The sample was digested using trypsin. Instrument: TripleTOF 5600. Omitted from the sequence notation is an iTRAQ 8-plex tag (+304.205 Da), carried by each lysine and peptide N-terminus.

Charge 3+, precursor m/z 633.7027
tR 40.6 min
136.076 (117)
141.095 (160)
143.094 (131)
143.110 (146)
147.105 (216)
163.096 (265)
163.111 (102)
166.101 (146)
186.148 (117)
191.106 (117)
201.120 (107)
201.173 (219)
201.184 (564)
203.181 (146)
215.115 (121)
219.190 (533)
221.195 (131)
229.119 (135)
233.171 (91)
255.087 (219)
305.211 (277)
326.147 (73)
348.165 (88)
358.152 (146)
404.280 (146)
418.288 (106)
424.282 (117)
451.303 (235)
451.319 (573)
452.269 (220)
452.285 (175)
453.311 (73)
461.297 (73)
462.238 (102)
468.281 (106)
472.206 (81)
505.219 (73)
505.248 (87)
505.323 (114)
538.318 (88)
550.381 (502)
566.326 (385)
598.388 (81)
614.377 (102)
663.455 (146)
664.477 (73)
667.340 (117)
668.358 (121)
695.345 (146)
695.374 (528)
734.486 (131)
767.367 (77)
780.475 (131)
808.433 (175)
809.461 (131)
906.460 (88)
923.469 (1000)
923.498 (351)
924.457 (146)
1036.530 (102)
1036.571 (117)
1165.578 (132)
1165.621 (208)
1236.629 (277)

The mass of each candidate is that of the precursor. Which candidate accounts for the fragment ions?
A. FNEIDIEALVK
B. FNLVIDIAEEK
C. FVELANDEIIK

Chosen: A (FNEIDIEALVK).

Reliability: confident, 99%
Fragment matches:
y1 +K: 451.32
y2 +V: 550.38
b1 +F: 452.29
b2 +N: 566.33
b3 +E: 695.37
b5 +ID: 923.47
b6 +I: 1036.57
b7 +E: 1165.62
b8 +A: 1236.63
b5-NH3: 906.46
a1: 424.28
internal NEID: 472.21
tag ion: 305.21